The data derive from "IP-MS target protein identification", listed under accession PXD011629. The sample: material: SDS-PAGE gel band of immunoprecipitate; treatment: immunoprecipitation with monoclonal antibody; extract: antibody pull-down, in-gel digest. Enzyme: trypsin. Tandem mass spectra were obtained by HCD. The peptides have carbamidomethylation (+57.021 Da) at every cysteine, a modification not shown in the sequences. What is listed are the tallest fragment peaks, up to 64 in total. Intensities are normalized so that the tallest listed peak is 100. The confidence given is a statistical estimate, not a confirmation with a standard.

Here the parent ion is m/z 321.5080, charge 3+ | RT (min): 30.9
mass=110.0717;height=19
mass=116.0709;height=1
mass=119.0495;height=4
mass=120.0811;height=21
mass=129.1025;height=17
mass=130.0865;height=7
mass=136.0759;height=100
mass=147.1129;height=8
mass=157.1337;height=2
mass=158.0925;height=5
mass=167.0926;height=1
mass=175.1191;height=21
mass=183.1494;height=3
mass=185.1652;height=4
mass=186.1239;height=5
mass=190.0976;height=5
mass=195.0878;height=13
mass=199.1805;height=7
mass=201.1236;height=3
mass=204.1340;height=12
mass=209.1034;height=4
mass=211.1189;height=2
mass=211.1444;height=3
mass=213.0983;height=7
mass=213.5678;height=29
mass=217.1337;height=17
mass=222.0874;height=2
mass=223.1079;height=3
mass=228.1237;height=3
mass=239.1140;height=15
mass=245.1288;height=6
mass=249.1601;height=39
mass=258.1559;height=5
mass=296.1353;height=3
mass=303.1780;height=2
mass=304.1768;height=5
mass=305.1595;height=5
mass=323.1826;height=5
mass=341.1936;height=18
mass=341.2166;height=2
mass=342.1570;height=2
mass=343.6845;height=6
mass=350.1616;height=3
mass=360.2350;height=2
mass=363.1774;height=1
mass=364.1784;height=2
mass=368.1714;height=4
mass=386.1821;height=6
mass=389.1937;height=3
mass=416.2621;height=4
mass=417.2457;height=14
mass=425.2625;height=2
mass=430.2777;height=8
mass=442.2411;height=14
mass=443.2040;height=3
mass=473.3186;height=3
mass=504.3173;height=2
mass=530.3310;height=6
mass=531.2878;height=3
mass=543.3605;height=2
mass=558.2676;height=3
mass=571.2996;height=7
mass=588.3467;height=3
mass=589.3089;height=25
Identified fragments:
136.0759,imm. Y
249.1601,a2
589.3089,y5
120.0811,imm. F
110.0717,imm. H
341.1936,y3
217.1337,int. PF-CO
129.1025,y1-H2O
239.1140,int. TH
442.2411,y4
195.0878,int. HG
204.1340,y2
147.1129,y1
130.0865,y1-NH3
571.2996,y5-H2O
386.1821,int. FTH
245.1288,int. PF
343.6845,y6++
186.1239,y2-H2O
323.1826,y3-H2O
368.1714,int. FTH-H2O
443.2040,int. FTHG
183.1494,int. IP-CO
211.1444,int. IP
296.1353,int. THG
211.1189,int. TH-CO
167.0926,int. HG-CO
Top candidate: YIPFTHGK
Match confidence: 0.80
Other possibilities: YLPFTHGK [0.15]
Measured neutral mass: 961.502 Da